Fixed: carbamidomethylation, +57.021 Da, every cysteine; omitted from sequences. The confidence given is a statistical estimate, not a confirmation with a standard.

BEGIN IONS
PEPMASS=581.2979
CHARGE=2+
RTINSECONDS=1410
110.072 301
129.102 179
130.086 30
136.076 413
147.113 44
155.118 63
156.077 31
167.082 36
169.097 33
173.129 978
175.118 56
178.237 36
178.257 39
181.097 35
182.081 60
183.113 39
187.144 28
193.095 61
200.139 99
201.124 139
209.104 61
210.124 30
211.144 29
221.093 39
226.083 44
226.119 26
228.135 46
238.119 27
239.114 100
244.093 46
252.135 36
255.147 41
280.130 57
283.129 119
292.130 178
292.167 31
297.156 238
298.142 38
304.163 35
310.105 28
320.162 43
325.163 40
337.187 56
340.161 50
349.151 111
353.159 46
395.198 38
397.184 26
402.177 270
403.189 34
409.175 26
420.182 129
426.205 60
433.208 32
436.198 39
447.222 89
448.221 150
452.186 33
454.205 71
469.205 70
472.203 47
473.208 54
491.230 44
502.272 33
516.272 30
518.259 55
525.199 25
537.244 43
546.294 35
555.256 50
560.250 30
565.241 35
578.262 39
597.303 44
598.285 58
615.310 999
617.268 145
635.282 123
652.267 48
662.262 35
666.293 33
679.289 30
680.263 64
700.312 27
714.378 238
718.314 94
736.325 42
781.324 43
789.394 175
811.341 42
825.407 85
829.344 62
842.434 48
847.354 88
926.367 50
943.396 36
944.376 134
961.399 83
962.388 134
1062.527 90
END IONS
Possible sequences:
- VGYQVPAGNEK	99%
Modified residues: none
Calculated monoisotopic mass: 1160.5826 Da
Error: -1.2 ppm
Intensity explained: 32%
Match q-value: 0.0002
Assigned peaks:
mz,ion
615.310,y(6)
136.076,Imm-Y
714.378,y(7)
129.102,a(2)
448.221,b(4)
349.151,int GYQ
1062.527,y(10)
447.222,y(4)
825.407,y(8)-NH3
469.205,int PAGNE
598.285,y(6)-NH3
518.259,y(5)
340.161,int PAGN
842.434,y(8)
597.303,y(6)-H2O
147.113,y(1)
320.162,b(3)
292.167,a(3)
130.086,y(1)-NH3
226.119,int PAG

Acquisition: Sample species: Moorella thermoacetica ATCC 39073. The sample: strain: ATCC 39073. Proteins were subjected to digestion with trypsin. The instrument was Orbitrap Fusion Lumos, and the fragmentation method was HCD.